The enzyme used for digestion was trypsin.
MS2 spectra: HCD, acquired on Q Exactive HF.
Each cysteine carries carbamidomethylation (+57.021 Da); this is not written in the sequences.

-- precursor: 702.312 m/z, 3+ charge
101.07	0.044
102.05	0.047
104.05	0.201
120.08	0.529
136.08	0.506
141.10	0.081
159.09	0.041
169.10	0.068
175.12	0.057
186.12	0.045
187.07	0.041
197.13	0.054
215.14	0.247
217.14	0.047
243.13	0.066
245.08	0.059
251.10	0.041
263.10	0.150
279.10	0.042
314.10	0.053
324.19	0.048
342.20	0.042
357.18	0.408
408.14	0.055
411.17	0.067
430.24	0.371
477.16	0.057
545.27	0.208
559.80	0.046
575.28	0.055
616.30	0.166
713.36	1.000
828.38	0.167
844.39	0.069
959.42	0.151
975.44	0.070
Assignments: 175.12 = y1+ | 430.24 = y4+ | 545.27 = y5+ | 616.30 = y6+ | 713.36 = y7+ | 357.18 = y7++ | 844.39 = y8+ | 959.42 = y9+ | 243.13 = b2+ | 342.20 = b3+ | 324.19 = b3-H2O+ | 102.05 = a1+ | 215.14 = a2+ | 141.10 = internal PA-CO | 169.10 = internal PA | 187.07 = internal AD | 245.08 = internal DE | 251.10 = internal SY | 263.10 = internal FD | 279.10 = internal YD | 408.14 = internal YDE | 104.05 = imm. M | 120.08 = imm. F | 136.08 = imm. Y
Peptide call: EIVYDESYFDMPADSPAR
Probability: 0.99
Monoisotopic mass: 2103.9095 Da; Share of listed intensity explained: 86%; Bonds covered: 9 of 17; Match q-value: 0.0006; Precursor neutral mass: 2103.914 Da; Stretches of unproven order: E1-I2, Y4-F9, S15-A17